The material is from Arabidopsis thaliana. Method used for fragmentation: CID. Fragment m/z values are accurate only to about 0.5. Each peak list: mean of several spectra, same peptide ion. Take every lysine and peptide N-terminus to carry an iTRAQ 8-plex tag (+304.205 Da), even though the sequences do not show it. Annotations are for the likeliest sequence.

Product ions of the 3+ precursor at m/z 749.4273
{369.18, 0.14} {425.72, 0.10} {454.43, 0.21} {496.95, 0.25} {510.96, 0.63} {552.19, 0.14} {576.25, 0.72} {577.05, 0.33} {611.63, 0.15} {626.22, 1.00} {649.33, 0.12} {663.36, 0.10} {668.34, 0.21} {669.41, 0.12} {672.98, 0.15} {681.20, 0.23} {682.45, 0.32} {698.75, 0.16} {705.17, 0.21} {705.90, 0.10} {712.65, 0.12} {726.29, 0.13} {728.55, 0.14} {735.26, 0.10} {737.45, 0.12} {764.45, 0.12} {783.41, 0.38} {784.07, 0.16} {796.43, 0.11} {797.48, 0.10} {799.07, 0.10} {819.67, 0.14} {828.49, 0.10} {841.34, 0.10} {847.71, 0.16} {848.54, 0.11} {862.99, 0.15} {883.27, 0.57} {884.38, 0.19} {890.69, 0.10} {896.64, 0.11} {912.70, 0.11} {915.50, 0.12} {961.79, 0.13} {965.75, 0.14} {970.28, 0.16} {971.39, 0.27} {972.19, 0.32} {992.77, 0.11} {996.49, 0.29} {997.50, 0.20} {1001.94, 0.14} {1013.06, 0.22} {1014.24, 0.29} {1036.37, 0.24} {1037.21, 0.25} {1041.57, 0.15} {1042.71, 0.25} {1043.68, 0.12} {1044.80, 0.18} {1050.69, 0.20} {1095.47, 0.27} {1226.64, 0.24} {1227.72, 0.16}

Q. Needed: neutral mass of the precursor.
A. Mass (neutral) 2245.260 Da, computed as (m/z − 1.00728) × 3.

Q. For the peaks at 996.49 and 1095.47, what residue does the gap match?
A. Gap 98.98: valine (V), residue mass 99.07.

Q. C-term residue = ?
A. R, arginine.

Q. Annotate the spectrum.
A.
b1(2+)	369.18
b2(2+)	425.72
b3(2+)	454.43
b4(2+)	510.96
y4	552.19
b5(2+)	576.25
b6(2+)	626.22
y5	681.20
b7(2+)	682.45
y12(2+)	698.75
b8(2+)	726.29
b1	737.45
b9(2+)	783.41
y6	796.43
y7	883.27
y7+i	884.38
y8	996.49
y8+i	997.50
y9	1095.47
y10	1226.64
y10+i	1227.72

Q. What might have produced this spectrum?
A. KLGIMVISDEVYDR (99%)